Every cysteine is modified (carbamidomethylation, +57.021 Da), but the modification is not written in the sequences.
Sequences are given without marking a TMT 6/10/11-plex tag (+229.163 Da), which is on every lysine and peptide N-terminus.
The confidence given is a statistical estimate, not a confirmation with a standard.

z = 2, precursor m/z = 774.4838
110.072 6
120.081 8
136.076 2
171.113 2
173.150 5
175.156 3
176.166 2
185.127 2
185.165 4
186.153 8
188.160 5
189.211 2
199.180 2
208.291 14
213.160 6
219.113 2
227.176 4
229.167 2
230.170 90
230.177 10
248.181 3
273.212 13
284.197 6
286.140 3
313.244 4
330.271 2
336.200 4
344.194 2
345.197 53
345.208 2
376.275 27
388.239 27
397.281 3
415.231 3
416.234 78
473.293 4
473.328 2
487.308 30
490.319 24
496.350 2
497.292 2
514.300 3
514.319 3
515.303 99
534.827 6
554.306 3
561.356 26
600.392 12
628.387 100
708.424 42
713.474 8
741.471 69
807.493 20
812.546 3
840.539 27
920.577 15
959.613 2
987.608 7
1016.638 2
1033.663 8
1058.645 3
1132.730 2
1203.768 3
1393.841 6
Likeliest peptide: DAVLLVFANK (99%)
Modifications: only the fixed ones; Error: +2.7 ppm; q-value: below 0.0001; Order not shown by the fragments: none
Annotated peaks: b4 (628.387) | b3 (515.303) | intact tag (230.170) | b2 (416.234) | b5 (741.471) | b1 (345.197) | y4 (708.424) | a3 (487.308) | b6 (840.539) | y1 (376.275) | a2 (388.239) | y3 (561.356) | y2 (490.319) | y5 (807.493) | y6 (920.577) | a4 (600.392) | a5 (713.474) | F immonium (120.081) | y7 (1033.663) | b7 (987.608) | int(VL) (213.160) | int(AVL) (284.197) | int(LL) (227.176) | int(VL-CO) (185.165) | y2-NH3 (473.293) | b8 (1058.645) | int(AVLL) (397.281) | a6 (812.546) | y9 (1203.768) | b3-H2O (497.292) | y7-NH3 (1016.638) | int(AV) (171.113) | y8 (1132.730) | a7 (959.613) | int(LL-CO) (199.180) | int(FA) (219.113)

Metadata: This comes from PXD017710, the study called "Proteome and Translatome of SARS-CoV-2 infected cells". Sample: Homo sapiens. Recorded for this sample: run type: fraction series; material: cells; fraction: 7. The sample was digested using trypsin. Tandem mass spectra were obtained on Q Exactive HF by means of HCD fragmentation.